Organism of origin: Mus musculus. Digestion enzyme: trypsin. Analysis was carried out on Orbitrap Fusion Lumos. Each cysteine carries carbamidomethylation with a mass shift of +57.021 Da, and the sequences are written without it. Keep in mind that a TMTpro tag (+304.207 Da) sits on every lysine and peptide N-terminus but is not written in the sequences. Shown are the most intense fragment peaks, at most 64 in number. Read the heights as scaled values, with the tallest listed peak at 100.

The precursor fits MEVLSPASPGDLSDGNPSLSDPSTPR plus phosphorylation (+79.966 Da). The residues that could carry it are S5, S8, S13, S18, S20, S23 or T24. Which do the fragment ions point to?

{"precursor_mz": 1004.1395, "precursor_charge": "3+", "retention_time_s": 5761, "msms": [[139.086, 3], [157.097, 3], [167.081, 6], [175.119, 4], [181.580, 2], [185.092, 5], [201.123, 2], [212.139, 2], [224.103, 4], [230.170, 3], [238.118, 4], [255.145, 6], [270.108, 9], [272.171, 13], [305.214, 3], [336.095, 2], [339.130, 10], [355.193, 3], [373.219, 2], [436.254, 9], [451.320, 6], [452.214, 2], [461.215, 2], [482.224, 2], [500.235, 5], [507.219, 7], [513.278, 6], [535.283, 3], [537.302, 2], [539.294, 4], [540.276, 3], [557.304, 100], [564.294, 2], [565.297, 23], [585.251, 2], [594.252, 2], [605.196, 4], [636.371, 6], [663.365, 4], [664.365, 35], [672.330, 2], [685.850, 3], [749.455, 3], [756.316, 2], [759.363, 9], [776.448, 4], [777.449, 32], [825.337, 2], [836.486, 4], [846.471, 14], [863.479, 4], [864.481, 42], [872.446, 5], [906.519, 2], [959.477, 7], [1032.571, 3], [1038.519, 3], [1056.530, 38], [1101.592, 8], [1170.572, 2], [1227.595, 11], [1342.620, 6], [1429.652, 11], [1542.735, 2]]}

Position of the modification: S8. Written out: MEVLSPAS[+79.9663]PGDLSDGNPSLSDPSTPR. There is a fit between b5+ at 864.481 and b7+ at 1032.571 and S8, and none between b5+ at 864.481 and b7+ at 1032.571 and S5. Ion(s) y14+ at 1429.652 and y15+ at 1542.735: match for S8, no match for S13. The fragment evidence, y10+ at 1056.530, y12+ at 1227.595 and y14+ at 1429.652, agrees with S8 but not with S18.

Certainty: secure
Fragment ions:
SP-CO internal 157.097
SP-H2O internal 167.081
y1+ 175.119
SP internal 185.092
LS internal 201.123
y2-NH3+ 255.145
PGD internal 270.108
y2+ 272.171
whole tag 305.214
PAS[+79.9663] internal 336.095
y3+ 373.219
b1+ 436.254
PSLSD internal 500.235
a2+ 537.302
y5-H2O+ 539.294
y5-NH3+ 540.276
y5+ 557.304
b2+ 565.297
PGDLSD internal 585.251
PAS[+79.9663]PGD internal 605.196
a3+ 636.371
b3+ 664.365
y6+ 672.330
a4+ 749.455
y7+ 759.363
b4+ 777.449
a5+ 836.486
b5-H2O+ 846.471
b5+ 864.481
y8+ 872.446
y9+ 959.477
b7+ 1032.571
y10-H2O+ 1038.519
y10+ 1056.530
b8-H3PO4+ 1101.592
y11+ 1170.572
y12+ 1227.595
y13+ 1342.620
y14+ 1429.652
y15+ 1542.735